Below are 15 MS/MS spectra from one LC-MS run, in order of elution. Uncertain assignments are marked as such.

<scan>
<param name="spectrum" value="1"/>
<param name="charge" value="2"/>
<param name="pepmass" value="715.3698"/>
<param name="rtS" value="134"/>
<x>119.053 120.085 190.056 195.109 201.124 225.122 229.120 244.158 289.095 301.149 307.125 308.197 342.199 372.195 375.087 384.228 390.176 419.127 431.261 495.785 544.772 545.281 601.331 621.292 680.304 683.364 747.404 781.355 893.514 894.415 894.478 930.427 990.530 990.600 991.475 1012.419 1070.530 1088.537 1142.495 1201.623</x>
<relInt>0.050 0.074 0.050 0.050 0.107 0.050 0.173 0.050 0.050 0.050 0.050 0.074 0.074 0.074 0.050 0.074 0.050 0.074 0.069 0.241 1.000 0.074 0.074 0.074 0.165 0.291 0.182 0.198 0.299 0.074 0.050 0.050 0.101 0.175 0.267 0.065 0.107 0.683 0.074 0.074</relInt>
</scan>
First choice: DLLPPLPTTAS(+79.97)PK
P(correct): 0.90
Mass error: -1.0 ppm; Explained intensity: 67%; Observed mass: 1428.725 Da
What each peak is:
ion	m/z
a2	201.12
b2	229.12
LPP internal	308.20
b3	342.20
y4-H3PO4	384.23
y10-H3PO4(2+)	495.79
y10(2+)	544.77
y7-H3PO4	683.36
y7	781.36
y9-H3PO4	893.51
y8	894.42
y9	991.48
y10-H2O	1070.53
y10	1088.54
y11	1201.62

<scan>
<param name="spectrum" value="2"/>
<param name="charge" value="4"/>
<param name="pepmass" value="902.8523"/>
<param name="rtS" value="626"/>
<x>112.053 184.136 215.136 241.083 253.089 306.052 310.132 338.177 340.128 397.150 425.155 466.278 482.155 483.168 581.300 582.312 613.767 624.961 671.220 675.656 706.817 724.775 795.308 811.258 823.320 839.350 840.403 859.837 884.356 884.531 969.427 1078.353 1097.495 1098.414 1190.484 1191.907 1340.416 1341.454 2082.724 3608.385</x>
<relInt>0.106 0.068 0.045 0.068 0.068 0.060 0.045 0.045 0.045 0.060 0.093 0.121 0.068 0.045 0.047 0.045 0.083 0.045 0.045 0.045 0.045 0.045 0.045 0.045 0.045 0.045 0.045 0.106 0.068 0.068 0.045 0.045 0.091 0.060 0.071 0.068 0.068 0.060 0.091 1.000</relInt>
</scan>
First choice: GDDHGPTDEGDEDFQSHQDNGEEEEEEDYRK
P(correct): 0.60
Observed mass: 3607.380 Da
What each peak is:
ion	m/z
y3	466.28
b5	482.16
y4	581.30
y9(2+)	613.77
y19(3+)	795.31
b11-H2O	1078.35
y8	1097.50
b22(2+)	1191.91
b13	1340.42
b19	2082.72

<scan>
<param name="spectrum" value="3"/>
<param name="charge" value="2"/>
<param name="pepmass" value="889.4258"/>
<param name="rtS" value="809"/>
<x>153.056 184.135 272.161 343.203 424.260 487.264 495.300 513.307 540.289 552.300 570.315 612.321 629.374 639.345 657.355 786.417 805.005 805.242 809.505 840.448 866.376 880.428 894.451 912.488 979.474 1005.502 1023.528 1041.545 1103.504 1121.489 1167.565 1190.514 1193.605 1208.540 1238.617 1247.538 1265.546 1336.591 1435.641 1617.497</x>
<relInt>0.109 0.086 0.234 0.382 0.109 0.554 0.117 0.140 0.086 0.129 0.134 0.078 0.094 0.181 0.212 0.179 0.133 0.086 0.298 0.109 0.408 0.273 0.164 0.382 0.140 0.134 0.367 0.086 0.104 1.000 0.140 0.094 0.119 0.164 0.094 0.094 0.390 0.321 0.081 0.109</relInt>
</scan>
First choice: TVAAVAGSPGTPTT(+79.97)PGSAR
P(correct): 0.55
Next best: TVAAVAGSPGT(+79.97)PTTPGSAR (prob. 0.20); TVAAVAGSPGTPT(+79.97)TPGSAR (prob. 0.15)
Observed mass: 1776.837 Da
What each peak is (best match):
ion	m/z
b3	272.16
b4	343.20
b5-H2O	424.26
y5	487.26
b6-H2O	495.30
b6	513.31
b7	570.32
b8-H2O	639.35
b8	657.36
precursor-H3PO4(2+)	840.45
y8	866.38
precursor-H2O(2+)	880.43
b11-H2O	894.45
b11	912.49
y11-H3PO4	1023.53
y11-H2O	1103.50
y11	1121.49
y13-H3PO4	1167.57
y12-H2O	1190.51
b14-H3PO4	1193.61
y12	1208.54
y14-H3PO4	1238.62
y13-H2O	1247.54
y13	1265.55
y14	1336.59
y15	1435.64

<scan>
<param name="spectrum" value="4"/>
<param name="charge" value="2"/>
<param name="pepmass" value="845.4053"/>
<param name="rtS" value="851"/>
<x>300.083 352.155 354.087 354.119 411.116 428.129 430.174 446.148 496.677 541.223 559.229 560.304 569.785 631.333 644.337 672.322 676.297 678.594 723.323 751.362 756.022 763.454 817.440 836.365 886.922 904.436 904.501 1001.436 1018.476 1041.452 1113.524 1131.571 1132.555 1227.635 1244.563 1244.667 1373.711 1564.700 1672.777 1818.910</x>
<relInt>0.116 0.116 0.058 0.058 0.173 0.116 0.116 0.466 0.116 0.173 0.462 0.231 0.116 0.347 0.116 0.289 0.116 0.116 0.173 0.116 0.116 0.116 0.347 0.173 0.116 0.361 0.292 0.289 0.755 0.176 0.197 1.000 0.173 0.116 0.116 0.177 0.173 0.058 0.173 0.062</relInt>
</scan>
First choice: DSNEILNSWAGNLEK
P(correct): 0.99
Mass error: -2.7 ppm; Explained intensity: 56%; Observed mass: 1688.796 Da
What each peak is:
ion	m/z
b3-NH3	300.08
b4	446.15
b5-H2O	541.22
b5	559.23
y5	560.30
y6	631.33
b6	672.32
y8	904.44
y9	1018.48
b9-H2O	1041.45
y10	1131.57
y11-NH3	1227.64
y11	1244.67
y12	1373.71

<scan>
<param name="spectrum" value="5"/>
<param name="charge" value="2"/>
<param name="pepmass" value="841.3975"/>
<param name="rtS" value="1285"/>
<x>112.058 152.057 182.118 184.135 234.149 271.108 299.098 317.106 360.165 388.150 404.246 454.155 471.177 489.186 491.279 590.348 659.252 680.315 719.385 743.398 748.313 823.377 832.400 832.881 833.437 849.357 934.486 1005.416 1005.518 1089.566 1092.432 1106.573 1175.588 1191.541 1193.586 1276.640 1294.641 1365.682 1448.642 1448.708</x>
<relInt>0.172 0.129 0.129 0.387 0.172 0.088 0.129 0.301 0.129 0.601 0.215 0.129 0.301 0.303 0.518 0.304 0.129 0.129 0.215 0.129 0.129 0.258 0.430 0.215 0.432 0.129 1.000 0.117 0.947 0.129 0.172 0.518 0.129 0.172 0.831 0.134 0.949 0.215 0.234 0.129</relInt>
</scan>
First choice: DSNATSTATNEVSGISK
P(correct): 0.99
Mass error: +0.1 ppm; Explained intensity: 81%; Observed mass: 1680.780 Da
What each peak is:
ion	m/z
y2	234.15
b3-H2O	299.10
b3	317.11
b4	388.15
y4	404.25
b5-H2O	471.18
b5	489.19
y5	491.28
y6	590.35
b7-H2O	659.25
y7	719.39
b8	748.31
precursor-H2O(2+)	832.40
precursor-NH3(2+)	832.88
y8	833.44
b9	849.36
y9	934.49
y10	1005.52
b11	1092.43
y11	1106.57
y12-H2O	1175.59
y12	1193.59
y13-H2O	1276.64
y13	1294.64
y14	1365.68
b15	1448.64

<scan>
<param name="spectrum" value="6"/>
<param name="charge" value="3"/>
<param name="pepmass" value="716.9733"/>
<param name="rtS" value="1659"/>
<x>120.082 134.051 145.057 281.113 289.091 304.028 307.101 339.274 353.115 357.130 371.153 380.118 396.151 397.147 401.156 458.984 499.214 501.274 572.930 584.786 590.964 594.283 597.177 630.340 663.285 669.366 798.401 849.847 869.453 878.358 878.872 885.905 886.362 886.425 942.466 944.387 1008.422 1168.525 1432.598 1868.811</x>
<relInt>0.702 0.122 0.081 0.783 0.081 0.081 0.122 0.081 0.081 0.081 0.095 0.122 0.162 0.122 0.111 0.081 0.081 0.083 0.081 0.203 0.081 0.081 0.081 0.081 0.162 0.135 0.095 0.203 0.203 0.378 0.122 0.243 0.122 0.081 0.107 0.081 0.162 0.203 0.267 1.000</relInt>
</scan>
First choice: KKDEPAEES(+79.97)DGDLGFGLFD
P(correct): 0.90
Mass error: +2.1 ppm; Explained intensity: 55%; Observed mass: 2147.898 Da
What each peak is:
ion	m/z
imm(F)	120.08
y2	281.11
b4	501.27
b6	669.37
b7	798.40
b15(2+)	849.85
b16(2+)	878.36
b17-H3PO4(2+)	885.91
b18(2+)	1008.42
b11-H3PO4	1168.53
b17	1868.81

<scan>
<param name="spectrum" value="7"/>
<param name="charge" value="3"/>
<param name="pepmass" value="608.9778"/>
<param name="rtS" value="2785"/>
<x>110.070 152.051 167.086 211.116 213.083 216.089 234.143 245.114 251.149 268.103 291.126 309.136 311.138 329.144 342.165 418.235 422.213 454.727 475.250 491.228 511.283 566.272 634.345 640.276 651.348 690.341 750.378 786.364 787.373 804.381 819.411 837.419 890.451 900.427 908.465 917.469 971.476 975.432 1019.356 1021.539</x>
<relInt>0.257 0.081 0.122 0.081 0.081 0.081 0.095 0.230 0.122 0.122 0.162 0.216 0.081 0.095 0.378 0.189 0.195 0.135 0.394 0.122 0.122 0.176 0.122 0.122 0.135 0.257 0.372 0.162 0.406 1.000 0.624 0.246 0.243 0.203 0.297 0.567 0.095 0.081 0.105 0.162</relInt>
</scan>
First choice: NGHLSGLASALNSQGPSSK
P(correct): 0.99
Mass error: -0.6 ppm; Explained intensity: 77%; Observed mass: 1823.912 Da
What each peak is:
ion	m/z
imm(H)	110.07
y2	234.14
HL internal	251.15
b3	309.14
GPSS internal	329.14
y4	418.24
b4	422.21
b10(2+)	454.73
y5	475.25
b5-H2O	491.23
b11(2+)	511.28
b6	566.27
y7	690.34
b8	750.38
y8-H2O	786.36
y8-NH3	787.37
y8	804.38
b9-H2O	819.41
b9	837.42
b10-H2O	890.45
y9-NH3	900.43
b10	908.47
y9	917.47
y10-NH3	971.48
b11	1021.54

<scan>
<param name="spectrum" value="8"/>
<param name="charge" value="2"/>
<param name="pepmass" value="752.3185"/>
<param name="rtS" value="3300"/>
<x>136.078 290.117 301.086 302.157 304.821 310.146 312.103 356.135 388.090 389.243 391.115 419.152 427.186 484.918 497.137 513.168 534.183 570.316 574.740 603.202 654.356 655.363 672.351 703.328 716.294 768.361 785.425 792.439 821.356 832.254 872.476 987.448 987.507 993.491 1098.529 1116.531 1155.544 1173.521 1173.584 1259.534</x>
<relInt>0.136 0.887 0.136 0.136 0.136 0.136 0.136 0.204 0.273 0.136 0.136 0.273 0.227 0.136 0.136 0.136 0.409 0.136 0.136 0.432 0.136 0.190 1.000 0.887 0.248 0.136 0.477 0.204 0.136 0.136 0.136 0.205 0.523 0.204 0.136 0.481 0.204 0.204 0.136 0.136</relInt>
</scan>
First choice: S(+79.97)YGEDSLPEEAVK
P(correct): 0.99
Mass error: +3.1 ppm; Explained intensity: 60%; Observed mass: 1502.622 Da
What each peak is:
ion	m/z
imm(Y)	136.08
b3-H3PO4	290.12
b3	388.09
b4-H3PO4	419.15
b5-H3PO4	534.18
y6-H2O	654.36
y6	672.35
precursor-H3PO4(2+)	703.33
y7	785.43
y8	872.48
y9	987.51
y10-H2O	1098.53
y10	1116.53
y11-H2O	1155.54
y11	1173.58
b12-H3PO4	1259.53

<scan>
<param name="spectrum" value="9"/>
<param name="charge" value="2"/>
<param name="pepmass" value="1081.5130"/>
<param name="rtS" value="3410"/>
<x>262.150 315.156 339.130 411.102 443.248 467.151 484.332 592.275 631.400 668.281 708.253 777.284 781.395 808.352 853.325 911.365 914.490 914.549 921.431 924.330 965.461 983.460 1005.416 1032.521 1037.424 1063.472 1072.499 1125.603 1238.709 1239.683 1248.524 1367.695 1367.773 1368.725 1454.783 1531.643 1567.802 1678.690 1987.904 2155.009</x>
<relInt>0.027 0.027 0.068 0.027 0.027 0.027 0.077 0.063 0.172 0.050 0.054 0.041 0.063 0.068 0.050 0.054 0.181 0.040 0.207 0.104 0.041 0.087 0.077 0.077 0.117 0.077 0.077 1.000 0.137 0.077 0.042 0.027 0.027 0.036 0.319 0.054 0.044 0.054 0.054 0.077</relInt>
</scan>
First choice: ASS(+79.97)GPDLSEIPNPADFPVIR
P(correct): 0.55
Next best: AS(+79.97)SGPDLSEIPNPADFPVIR (prob. 0.35)
Observed mass: 2161.011 Da
What each peak is (best match):
ion	m/z
y4	484.33
y5	631.40
b7	708.25
b8-H2O	777.28
b9	924.33
precursor-H3PO4(2+)	1032.52
b10	1037.42
precursor-H2O(2+)	1072.50
y10	1125.60
y11	1238.71
b12	1248.52
y13	1454.78
b15	1531.64
b16	1678.69
b19	1987.90

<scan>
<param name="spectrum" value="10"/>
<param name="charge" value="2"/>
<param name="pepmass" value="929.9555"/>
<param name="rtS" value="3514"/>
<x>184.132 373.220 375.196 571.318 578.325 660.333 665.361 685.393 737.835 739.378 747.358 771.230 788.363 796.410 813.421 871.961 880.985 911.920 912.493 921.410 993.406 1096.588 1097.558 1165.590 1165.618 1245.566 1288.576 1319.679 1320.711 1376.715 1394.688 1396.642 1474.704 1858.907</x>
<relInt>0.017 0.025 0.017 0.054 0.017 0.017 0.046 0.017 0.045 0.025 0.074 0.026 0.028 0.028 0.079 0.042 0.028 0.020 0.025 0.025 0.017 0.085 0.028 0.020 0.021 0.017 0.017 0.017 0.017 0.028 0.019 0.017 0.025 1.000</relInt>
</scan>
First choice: LGLTGPGS(+79.97)PSVQNPTPTR
P(correct): 0.98
Mass error: -1.2 ppm; Explained intensity: 81%; Protein match: Mediator of RNA polymerase II transcription subunit 4 (MED4, Q9LZ00); Observed mass: 1857.896 Da
What each peak is:
ion	m/z
y3	373.22
y5	571.32
b7-H2O	578.33
y13-H3PO4(2+)	660.33
b8-H3PO4	665.36
y14(2+)	737.84
y15-H3PO4(2+)	739.38
y15(2+)	788.36
y7-NH3	796.41
y7	813.42
precursor-H3PO4(2+)	880.99
y8	912.49
y10	1096.59
y11-H3PO4	1165.59
y11-H2O	1245.57
b13	1288.58
y13-H3PO4	1319.68
y14-H3PO4	1376.72
precursor	1858.91

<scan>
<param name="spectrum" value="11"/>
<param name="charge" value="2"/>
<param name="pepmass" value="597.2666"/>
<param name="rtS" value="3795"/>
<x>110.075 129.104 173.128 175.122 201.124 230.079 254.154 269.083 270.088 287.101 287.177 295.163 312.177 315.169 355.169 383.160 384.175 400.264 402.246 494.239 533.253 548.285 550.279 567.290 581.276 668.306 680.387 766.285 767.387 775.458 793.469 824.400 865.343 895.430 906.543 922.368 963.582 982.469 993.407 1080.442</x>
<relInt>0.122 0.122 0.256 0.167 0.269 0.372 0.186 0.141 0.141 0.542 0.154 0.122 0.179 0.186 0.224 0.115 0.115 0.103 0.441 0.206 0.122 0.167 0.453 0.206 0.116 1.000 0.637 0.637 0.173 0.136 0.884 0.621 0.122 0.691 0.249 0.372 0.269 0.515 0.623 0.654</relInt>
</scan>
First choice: ISAGVSSMS(+79.97)FK
P(correct): 0.90
Next best: ISAGVSS(+79.97)MSFK (prob. 0.05)
Mass error: -1.1 ppm; Explained intensity: 52%; Observed mass: 1192.519 Da
What each peak is (best match):
ion	m/z
a2	173.13
b2	201.12
b3-H2O	254.15
y4-H3PO4	494.24
precursor-H3PO4(2+)	548.29
y5-H3PO4	581.28
y6-H3PO4	668.31
y6	766.29
y7-H3PO4	767.39
y8-H3PO4	824.40
y7	865.34
y9-H3PO4	895.43
y8	922.37
y10-H3PO4	982.47
y9	993.41
y10	1080.44

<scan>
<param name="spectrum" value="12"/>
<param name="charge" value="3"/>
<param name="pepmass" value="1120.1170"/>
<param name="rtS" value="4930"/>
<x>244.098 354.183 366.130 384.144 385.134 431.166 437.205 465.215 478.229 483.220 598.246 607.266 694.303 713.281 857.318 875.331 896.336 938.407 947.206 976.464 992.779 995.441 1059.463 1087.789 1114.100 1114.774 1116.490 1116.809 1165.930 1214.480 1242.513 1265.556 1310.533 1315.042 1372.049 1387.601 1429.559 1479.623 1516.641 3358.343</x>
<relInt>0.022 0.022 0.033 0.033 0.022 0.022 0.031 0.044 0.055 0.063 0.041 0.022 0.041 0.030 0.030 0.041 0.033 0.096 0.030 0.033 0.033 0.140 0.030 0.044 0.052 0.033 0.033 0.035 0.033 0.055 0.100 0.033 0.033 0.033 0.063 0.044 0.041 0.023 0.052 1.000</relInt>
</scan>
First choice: ENGTVDDGSGPPDS(+79.97)PTHVEDNYGPFSETSDR
P(correct): 0.75
Next best: ENGTVDDGSGPPDSPT(+79.97)HVEDNYGPFSETSDR (prob. 0.10)
Observed mass: 3357.329 Da
What each peak is (best match):
ion	m/z
b4-H2O	384.14
b4-NH3	385.13
YGPF internal	465.22
y4	478.23
b5-H2O	483.22
b6-H2O	598.25
y5	607.27
y6	694.30
b7-H2O	713.28
b9-H2O	857.32
b9	875.33
y8	938.41
y9	995.44
precursor-H2O(3+)	1114.10
y20-H3PO4(2+)	1116.49
y22(2+)	1242.51
y24-H3PO4(2+)	1265.56
b14-H3PO4	1310.53
y25(2+)	1372.05
y12	1387.60
y26(2+)	1429.56
y13	1516.64
precursor	3358.34

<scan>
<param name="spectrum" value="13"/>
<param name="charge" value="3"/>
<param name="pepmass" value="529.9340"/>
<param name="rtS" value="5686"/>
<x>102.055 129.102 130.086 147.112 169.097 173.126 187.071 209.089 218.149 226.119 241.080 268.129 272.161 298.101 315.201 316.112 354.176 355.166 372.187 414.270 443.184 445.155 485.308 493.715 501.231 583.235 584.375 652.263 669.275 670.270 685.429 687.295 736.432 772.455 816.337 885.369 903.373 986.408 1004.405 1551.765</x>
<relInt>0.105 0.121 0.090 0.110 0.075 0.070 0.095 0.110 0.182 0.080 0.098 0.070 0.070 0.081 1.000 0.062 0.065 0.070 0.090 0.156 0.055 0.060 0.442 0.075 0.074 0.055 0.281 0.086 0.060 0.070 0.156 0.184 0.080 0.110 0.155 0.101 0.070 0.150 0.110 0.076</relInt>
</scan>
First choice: NKEEGEESTVAVPAK
P(correct): 0.99
Mass error: +0.9 ppm; Explained intensity: 86%; Protein match: DUF2996 family protein (NDHV, A8MR59); Observed mass: 1586.780 Da
What each peak is:
ion	m/z
imm(E)	102.06
y1-H2O	129.10
y1-NH3	130.09
y1	147.11
PA internal	169.10
EG internal	187.07
y2	218.15
b2-NH3	226.12
TVA internal	272.16
EEG-H2O internal	298.10
y3	315.20
EEG internal	316.11
b3-H2O	354.18
b3-NH3	355.17
b3	372.19
y4	414.27
b8-H2O(2+)	443.18
EEGE internal	445.16
y5	485.31
b4	501.23
y6	584.38
b6-H2O	669.28
b6-NH3	670.27
y7	685.43
b6	687.30
y8	772.46
b7	816.34
b8-H2O	885.37
b8	903.37
b9-H2O	986.41
b9	1004.41

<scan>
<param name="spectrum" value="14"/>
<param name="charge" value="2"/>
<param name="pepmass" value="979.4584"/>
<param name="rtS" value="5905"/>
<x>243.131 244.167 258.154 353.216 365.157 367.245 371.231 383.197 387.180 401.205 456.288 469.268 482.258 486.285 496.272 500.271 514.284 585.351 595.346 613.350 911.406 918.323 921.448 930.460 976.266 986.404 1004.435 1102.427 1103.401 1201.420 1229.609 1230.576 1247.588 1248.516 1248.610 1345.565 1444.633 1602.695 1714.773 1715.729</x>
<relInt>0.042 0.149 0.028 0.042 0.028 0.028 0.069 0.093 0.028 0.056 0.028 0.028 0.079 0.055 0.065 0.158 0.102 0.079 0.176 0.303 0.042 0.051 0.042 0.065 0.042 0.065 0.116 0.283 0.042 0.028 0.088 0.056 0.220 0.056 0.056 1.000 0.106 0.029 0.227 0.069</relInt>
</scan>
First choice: LELSAVPSSYSS(+79.97)GQLDPK
P(correct): 0.30
Next best: LELSAVPSSYS(+79.97)SGQLDPK (prob. 0.30); LELSAVPSS(+79.97)YSSGQLDPK (prob. 0.15); LELSAVPS(+79.97)SYSSGQLDPK (prob. 0.10)
Protein match: glucose-6-phosphate 1-epimerase (At5g57330, A0A178UC08); Observed mass: 1956.902 Da
What each peak is (best match):
ion	m/z
b2	243.13
y2	244.17
LSAV internal	371.23
ELSA internal	401.21
b5-H2O	496.27
b5	514.28
b6-H2O	595.35
b6	613.35
precursor-H3PO4(2+)	930.46
y12-H3PO4	1247.59
y11	1248.52
y12	1345.57
y13	1444.63
y15	1602.70
b16	1714.77

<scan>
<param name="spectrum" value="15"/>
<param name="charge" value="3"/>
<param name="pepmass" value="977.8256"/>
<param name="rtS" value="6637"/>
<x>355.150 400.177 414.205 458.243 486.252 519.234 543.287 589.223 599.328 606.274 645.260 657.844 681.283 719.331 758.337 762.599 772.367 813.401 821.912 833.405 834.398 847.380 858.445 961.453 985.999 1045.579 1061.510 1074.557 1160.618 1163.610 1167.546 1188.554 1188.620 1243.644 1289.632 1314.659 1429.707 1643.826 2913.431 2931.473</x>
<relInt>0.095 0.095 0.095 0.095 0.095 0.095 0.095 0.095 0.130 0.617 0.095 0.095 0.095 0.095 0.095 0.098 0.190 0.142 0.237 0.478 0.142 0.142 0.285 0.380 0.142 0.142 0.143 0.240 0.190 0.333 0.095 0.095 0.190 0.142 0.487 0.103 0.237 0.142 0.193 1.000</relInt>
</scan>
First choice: KIDELSTANGTLADNVTNLQNISEENK
P(correct): 0.90
Mass error: +2.8 ppm; Explained intensity: 56%; Observed mass: 2930.455 Da
What each peak is:
ion	m/z
b4	486.25
y4	519.23
b5	599.33
y5	606.27
b13(2+)	657.84
b15(2+)	772.37
b16-NH3(2+)	813.40
b16(2+)	821.91
y7	833.41
b8	858.45
y8	961.45
b19(2+)	986.00
y9	1074.56
b22(2+)	1163.61
b12	1243.64
y11	1289.63
b13	1314.66
b14	1429.71

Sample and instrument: The sample was obtained from Arabidopsis thaliana. The protease here was trypsin. Recorded on TripleTOF 5600.